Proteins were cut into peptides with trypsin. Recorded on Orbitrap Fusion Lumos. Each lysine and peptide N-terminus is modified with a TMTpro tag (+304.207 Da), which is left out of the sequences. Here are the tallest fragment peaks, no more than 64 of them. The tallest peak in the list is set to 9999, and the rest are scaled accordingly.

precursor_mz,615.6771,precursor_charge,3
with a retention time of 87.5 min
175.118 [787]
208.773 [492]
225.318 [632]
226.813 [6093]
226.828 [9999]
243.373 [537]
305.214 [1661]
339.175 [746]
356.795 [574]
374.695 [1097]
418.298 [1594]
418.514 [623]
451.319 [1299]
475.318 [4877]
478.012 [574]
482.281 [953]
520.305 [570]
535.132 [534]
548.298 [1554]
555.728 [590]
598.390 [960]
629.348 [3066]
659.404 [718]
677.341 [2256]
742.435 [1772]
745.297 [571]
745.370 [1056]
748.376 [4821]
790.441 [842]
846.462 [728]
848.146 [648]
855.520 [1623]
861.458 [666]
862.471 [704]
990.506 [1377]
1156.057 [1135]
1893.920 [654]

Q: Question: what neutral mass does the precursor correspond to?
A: 1844.009 Da, which is the difference m/z − 1.00728 multiplied by 3.

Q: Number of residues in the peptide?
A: 13 residues long.

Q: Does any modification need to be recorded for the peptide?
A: Negative.

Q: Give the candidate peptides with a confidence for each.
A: NEEALELLFGHLR [almost certain, 99%]

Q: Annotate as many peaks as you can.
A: y1 (175.118) | cleaved tag (305.214) | y4 (482.281) | a2 (520.305) | b2 (548.298) | y5 (629.348) | b3 (677.341) | y6 (742.435) | b4 (748.376) | y7 (855.520) | b5 (861.458) | b6 (990.506)

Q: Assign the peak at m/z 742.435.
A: The ion y6 gives the peak at m/z 742.435; it corresponds to the last 6 residues (LFGHLR), charge 1+.

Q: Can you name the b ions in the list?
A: b2, b3, b4, b5 and b6.

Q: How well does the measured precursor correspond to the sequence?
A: Taking 615.6778 as the calculated m/z, the error equals -1.2 ppm.